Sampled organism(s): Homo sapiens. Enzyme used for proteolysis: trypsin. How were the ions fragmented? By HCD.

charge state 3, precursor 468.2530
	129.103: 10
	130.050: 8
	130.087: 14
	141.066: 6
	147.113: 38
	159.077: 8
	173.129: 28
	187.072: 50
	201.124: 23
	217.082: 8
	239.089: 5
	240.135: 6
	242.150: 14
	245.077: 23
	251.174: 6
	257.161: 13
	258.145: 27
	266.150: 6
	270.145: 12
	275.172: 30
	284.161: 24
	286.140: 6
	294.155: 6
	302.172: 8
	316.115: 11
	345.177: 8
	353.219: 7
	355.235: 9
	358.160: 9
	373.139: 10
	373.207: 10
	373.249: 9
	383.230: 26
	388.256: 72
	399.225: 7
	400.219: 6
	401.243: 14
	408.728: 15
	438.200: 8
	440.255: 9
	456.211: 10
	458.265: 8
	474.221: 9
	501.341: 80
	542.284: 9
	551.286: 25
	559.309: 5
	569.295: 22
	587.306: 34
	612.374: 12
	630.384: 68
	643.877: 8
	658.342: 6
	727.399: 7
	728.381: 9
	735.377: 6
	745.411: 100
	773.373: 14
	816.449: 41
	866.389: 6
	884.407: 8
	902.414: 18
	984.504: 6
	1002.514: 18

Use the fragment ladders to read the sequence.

The precursor at m/z 468.2530 with charge 3+ has a neutral mass of 1401.737 Da.

y ladder (C-terminus first), start = water + proton (19.018):
y1 147.113: +128.095 = K
y2 275.172: +128.059 = Q
y3 388.256: +113.084 = L/I
y4 501.341: +113.085 = L/I
y5 630.384: +129.043 = E
y6 745.411: +115.027 = D
y7 816.449: +71.038 = A
y? 1002.514: +186.065 = a gap that could be W, or A + D, or E + G
From the last y ion up to MH+: 400.23 = a stretch that the mass alone does not identify

b series from the N-terminal end, starting value H+ (1.007):
b2 201.124: +200.117 = a gap that could be L/I + S, or T + V
b3 302.172: +101.048 = T
b4 401.243: +99.071 = V
b5 458.265: +57.022 = G
b6 587.306: +129.041 = E
b7 658.342: +71.036 = A
b8 773.373: +115.031 = D
b9 902.414: +129.041 = E

Putting the steps together: <gap 200.117>TVGEADELLQK. This is not a full sequence. Each L may be isoleucine.

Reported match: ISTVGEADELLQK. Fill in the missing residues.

200.117 = IS (calculated 200.116)
Total: 1401.735 Da calculated, 1401.737 Da from the precursor.

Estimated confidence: 99%
Peak identities:
147.113	y1
275.172	y2
388.256	y3
501.341	y4
251.174	y4^2
630.384	y5
745.411	y6
373.207	y6^2
816.449	y7
408.728	y7^2
1002.514	y9
201.124	b2
302.172	b3
401.243	b4
458.265	b5
587.306	b6
658.342	b7
773.373	b8
902.414	b9
129.103	y1-H2O
130.087	y1-NH3
257.161	y2-H2O
258.145	y2-NH3
612.374	y5-H2O
727.399	y6-H2O
728.381	y6-NH3
400.219	y7-NH3^2
984.504	y9-H2O
542.284	y10-H2O^2
284.161	b3-H2O
383.230	b4-H2O
440.255	b5-H2O
569.295	b6-H2O
884.407	b9-H2O
173.129	a2
373.249	a4
559.309	a6
159.077	internal GE-CO
187.072	internal GE
217.082	internal DE-CO
242.150	internal LQ
245.077	internal DE
286.140	internal VGE
316.115	internal EAD
345.177	internal STVG
355.235	internal LLQ
358.160	internal DEL
373.139	internal GEAD